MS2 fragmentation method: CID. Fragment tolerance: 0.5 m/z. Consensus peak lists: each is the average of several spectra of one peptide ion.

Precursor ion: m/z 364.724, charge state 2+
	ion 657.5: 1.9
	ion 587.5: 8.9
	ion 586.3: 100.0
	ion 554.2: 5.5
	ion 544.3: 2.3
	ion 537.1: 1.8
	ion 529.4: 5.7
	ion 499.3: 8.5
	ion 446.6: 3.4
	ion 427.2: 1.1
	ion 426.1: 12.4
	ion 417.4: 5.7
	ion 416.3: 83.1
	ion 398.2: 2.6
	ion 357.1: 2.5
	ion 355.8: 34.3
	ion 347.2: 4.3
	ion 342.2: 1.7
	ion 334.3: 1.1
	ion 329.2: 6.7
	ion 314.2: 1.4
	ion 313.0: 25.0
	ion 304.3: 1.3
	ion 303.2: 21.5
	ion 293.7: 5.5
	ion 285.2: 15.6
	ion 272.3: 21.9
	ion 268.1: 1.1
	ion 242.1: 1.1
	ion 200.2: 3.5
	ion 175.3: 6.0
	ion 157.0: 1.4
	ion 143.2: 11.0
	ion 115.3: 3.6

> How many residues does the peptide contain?
The peptide has 7 residues.

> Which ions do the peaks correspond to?
m/z 175.3: y1
m/z 303.2: y2
m/z 416.3: y3
m/z 529.4: y4
m/z 586.3: y5
m/z 293.7: y5 2+
m/z 329.2: y6 2+
m/z 143.2: b2
m/z 200.2: b3
m/z 313.0: b4
m/z 426.1: b5
m/z 554.2: b6
m/z 115.3: a2
m/z 285.2: y2-H2O or a4
m/z 355.8: precursor-H2O 2+
m/z 417.4: y3 13C
m/z 427.2: b5 13C

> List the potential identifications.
{"AAGLLQR": "99%"}

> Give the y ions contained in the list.
y1, y2, y3, y4, y5 and y6.